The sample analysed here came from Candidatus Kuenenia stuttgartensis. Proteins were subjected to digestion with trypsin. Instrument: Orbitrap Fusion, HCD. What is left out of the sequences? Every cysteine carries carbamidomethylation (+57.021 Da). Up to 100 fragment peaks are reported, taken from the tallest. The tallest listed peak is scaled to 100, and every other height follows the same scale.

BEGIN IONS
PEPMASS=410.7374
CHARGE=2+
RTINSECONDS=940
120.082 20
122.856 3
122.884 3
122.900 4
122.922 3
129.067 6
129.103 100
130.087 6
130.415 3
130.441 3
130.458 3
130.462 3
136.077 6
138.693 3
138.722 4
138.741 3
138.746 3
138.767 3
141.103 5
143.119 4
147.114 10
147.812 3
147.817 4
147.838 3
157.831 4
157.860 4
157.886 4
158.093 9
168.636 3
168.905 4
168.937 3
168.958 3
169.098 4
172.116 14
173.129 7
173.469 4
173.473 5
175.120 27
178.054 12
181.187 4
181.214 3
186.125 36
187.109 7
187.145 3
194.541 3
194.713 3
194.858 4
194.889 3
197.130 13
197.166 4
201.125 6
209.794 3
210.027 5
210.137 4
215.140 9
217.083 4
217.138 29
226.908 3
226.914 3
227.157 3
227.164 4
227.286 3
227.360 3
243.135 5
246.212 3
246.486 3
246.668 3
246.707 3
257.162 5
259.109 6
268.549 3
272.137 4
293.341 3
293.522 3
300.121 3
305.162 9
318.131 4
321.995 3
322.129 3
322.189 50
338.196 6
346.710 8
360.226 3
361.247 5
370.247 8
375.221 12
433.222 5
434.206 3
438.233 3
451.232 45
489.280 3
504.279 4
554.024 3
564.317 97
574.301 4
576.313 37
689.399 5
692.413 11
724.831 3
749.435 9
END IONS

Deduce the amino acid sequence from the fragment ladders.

The precursor ion (m/z 410.7374, charge 2+) has a neutral mass of 819.460 Da.

y ladder from the C-terminus, baseline water + proton = 19.018:
y1 175.120: +156.102 = R
y2 322.189: +147.069 = F
y3 451.232: +129.043 = E
y4 564.317: +113.085 = L/I
y5 692.413: +128.096 = K
y6 749.435: +57.022 = G
The whole peptide (MH+) lies 71.03 above the last y ion, matching A

b ions in order from the N-terminus, measured from a proton (1.007):
b(n) 129.067: +128.060 = maybe Q, or A + G; order not shown
b(n) 257.162: +128.095 = K
b(n) 370.247: +113.085 = L/I
What is left from the last b ion to MH+ less water: 432.21 = a gap (residues unknown)

AGKIEFR is the matched peptide, and its calculated mass is 819.460 Da. The ladders do not distinguish L from I.

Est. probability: 99%
Fragment annotation:
- 120.08: Imm-F
- 129.07: b_2
- 158.09: y_1-17
- 175.12: y_1
- 257.16: b_3
- 305.16: y_2-17
- 322.19: y_2
- 338.20: y_5-17^2+
- 346.71: y_5^2+
- 370.25: b_4
- 375.22: y_6^2+
- 433.22: y_3-18
- 434.21: y_3-17
- 451.23: y_3
- 564.32: y_4
- 692.41: y_5
- 749.44: y_6